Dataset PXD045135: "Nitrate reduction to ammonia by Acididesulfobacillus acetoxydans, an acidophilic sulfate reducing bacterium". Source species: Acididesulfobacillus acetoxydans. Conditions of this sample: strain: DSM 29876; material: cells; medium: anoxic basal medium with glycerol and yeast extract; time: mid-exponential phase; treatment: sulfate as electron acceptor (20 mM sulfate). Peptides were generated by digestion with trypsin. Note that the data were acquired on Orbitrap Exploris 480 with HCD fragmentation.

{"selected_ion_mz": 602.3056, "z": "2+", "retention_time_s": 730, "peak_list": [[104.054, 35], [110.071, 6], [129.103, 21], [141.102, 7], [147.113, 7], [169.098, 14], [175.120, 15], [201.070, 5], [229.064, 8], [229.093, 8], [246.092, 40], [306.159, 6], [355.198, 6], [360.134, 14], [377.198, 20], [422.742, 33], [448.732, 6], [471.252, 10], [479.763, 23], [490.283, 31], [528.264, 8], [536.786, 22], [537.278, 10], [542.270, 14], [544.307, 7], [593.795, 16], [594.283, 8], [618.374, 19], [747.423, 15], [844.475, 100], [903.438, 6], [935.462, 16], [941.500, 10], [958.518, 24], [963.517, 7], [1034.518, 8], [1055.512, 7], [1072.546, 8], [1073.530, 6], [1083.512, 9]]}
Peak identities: 175.120 is y1 +R; 306.159 is y2 +M; 377.198 is y3 +A; 490.283 is y4 +L; 618.374 is y5 +K; 747.423 is y6 +E; 844.475 is y7 +P; 422.742 is y7^2+; 958.518 is y8 +N; 479.763 is y8^2+; 536.786 is y9^2+ +N; 246.092 is b2 +MN; 360.134 is b3 +N; 941.500 is y8-NH3; 471.252 is y8-NH3^2+; 229.064 is b2-NH3; 593.795 is precursor-NH3^2+; 229.093 is NN internal; 355.198 is PEK internal; 104.054 is imm M
Best match: MNNPEKLAMR [almost certain]
Calculated mass: 1202.5900 Da | Precursor mass error: +5.5 ppm | Intensity explained: 72% | From protein: D21 class N6 adenine-specific DNA methyltransferase signature (DEACI_1510, A0A8S0XW80) | Position in protein: 1-10 | Measured neutral mass: 1202.597 Da | Residues the ladder does not order: none